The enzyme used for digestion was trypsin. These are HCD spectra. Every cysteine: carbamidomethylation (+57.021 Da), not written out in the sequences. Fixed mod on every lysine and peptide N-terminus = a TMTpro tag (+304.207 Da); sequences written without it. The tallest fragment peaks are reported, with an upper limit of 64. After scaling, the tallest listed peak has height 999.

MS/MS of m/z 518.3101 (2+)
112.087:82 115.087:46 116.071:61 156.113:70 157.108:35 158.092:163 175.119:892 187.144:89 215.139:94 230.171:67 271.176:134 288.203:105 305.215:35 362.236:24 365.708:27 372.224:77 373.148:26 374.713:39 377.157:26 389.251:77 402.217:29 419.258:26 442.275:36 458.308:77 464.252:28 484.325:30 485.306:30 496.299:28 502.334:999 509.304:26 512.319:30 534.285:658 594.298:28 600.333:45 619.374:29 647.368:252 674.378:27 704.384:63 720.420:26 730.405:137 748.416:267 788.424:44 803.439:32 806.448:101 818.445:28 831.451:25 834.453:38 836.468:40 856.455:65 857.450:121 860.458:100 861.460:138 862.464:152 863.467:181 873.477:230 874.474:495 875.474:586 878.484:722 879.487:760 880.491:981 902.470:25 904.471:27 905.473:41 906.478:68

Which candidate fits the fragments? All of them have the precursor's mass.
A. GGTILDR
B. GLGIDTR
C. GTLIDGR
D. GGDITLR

D, GGDITLR.

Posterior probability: 99%
Interpreted peaks:
immonium R-NH3: 112.087
y1-H2O: 157.108
y1-NH3: 158.092
y1: 175.119
y2-NH3: 271.176
y2: 288.203
tag ion: 305.215
b1: 362.236
y3-NH3: 372.224
y3: 389.251
b2: 419.258
y4-H2O: 484.325
y4-NH3: 485.306
y4: 502.334
p-H2O 2+: 509.304
b3: 534.285
y5-NH3: 600.333
a4: 619.374
b4: 647.368
y6: 674.378
a5: 720.420
b5-H2O: 730.405
b5: 748.416